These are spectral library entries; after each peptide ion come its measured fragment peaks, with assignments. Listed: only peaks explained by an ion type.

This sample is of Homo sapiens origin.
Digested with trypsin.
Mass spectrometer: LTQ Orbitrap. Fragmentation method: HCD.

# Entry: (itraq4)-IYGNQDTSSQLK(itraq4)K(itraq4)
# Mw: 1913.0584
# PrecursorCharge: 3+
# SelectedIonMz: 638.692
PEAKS
136.076(31) "immonium Y"; 145.109(60) "whole tag"; 291.214(93) "y_1"; 446.295(39) "y_5^2"; 489.812(20) "y_6^2"
490.312(21) "y_6^2 M+1"; 540.335(100) "y_7^2"; 563.409(50) "y_2"; 592.322(25) "b_4"; 633.022(44) "p-NH3^3"
676.494(25) "y_3"; 747.410(33) "y_11^2"; 828.944(31) "y_12^2"
Match confidence: 99%

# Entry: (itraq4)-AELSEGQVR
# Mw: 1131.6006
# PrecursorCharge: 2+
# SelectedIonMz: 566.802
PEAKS
112.087(9) "immonium R-NH3"; 145.108(28) "whole tag"; 158.092(17) "y_1-NH3"; 175.119(17) "y_1"; 188.151(11) "a_1"
216.147(20) "b_1"; 274.187(7) "y_2"; 317.195(14) "a_2"; 345.190(48) "b_2"; 402.247(14) "y_3"
430.279(14) "a_3"; 442.240(8) "y_4-NH3"; 458.274(53) "b_3"; 459.267(100) "y_4"; 527.296(19) "b_4-H2O"
545.304(11) "b_4"; 557.804(13) "p-H2O^2"; 588.309(17) "y_5"; 656.337(11) "b_5-H2O"; 674.349(21) "b_5"
675.342(92) "y_6"; 731.369(9) "b_6"; 788.426(49) "y_7"; 859.424(10) "b_7"; 917.469(24) "y_8"
Match confidence: 90%

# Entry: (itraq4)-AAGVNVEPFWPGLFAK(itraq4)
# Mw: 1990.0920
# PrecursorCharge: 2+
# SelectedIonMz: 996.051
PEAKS
120.080(42) "immonium F"; 145.108(32) "whole tag"; 159.091(27) "immonium W"; 291.214(68) "y_1"; 344.204(53) "b_3"
362.252(34) "y_2"; 415.278(65) "a_4"; 443.273(63) "b_4"; 509.322(24) "y_3"; 557.317(100) "b_5"
628.394(22) "a_6"; 656.383(27) "b_6"; 776.478(86) "y_6"; 785.428(36) "b_7"
Match confidence: 99%